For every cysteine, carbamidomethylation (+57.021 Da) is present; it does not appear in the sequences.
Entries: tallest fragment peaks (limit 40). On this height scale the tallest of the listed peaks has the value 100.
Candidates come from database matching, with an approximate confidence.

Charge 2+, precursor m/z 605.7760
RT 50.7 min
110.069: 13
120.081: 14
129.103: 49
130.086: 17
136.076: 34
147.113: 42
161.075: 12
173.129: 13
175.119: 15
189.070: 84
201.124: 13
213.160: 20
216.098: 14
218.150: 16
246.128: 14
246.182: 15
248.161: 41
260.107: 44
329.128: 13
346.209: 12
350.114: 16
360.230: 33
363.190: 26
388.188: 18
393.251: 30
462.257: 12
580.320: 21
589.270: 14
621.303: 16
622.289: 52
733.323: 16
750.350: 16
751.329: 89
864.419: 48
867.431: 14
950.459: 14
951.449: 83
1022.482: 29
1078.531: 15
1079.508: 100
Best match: MGASLECVN(deam)TK
ID confidence: 0.99
Alternatives: n/a
Modified residues: deamidation on N9 | Calculated mass: 1209.5370 Da | Error: +0.4 ppm | Share of listed intensity explained: 70% | Bonds covered: 10 of 10 | Observed mass: 1209.537 Da | Order not shown by the fragments: none
Peak identities: y10 = 1079.508; y6 = 751.329; b2 = 189.070; y8 = 951.449; y5 = 622.289; y1-H2O = 129.103; y7 = 864.419; b3 = 260.107; y1 = 147.113; y2 = 248.161; y9 = 1022.482; y3 = 363.190; y1-NH3 = 130.086; y6-H2O = 733.323; b6 = 589.270; int. GAS = 216.098; int. SL = 201.124; b4-H2O = 329.128; int. SL-CO = 173.129; y4 = 462.257; a2 = 161.075

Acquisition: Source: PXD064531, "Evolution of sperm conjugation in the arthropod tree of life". The sample: organism: Cuerna striata; material: spermatostyles (pooled from several males); extract: SDS-PAGE gel slice, in-gel tryptic digest; fraction: gel slice 2. Digestion protease: trypsin. The experiment used Orbitrap Fusion Lumos as its mass spectrometer.